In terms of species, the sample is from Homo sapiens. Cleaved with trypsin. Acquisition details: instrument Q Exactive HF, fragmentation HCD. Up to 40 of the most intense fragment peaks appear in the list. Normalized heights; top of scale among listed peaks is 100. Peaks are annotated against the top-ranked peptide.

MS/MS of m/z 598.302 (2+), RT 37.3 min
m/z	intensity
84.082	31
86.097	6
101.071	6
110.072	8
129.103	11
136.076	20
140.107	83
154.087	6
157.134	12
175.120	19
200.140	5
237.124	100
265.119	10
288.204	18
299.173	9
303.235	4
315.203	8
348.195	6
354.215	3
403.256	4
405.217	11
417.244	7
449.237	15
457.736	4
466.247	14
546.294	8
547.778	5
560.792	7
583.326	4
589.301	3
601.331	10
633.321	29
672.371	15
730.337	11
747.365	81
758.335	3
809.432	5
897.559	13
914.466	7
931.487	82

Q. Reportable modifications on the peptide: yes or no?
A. Yes - propionylation on K3.

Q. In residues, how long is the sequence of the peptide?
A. 9 residues.

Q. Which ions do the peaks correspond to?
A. 175.120 y1, 288.204 y2, 417.244 y3, 546.294 y4, 633.321 y5, 747.365 y6, 931.487 y7, 466.247 y7^2, 547.778 y8^2, 265.119 b2, 449.237 b3, 730.337 y6-NH3, 914.466 y7-NH3, 457.736 y7-NH3^2, 237.124 a2, 589.301 parent-H2O^2, 299.173 int(K(prop)N), 348.195 int(YK(prop)), 86.097 immonium L/I, 136.076 immonium Y

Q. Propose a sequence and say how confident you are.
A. {"TYK(prop)NSEELR": 0.90}

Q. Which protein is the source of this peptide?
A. Proteasome inhibitor PI31 subunit (PSMF1, Q92530), residues 123 to 131.

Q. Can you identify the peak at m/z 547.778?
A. Peak at m/z 547.778, assigned y8^2: the last 8 residues (YKNSEELR), charge 2+.

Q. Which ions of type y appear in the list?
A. y1, y2, y3, y4, y5, y6, y7 and y8.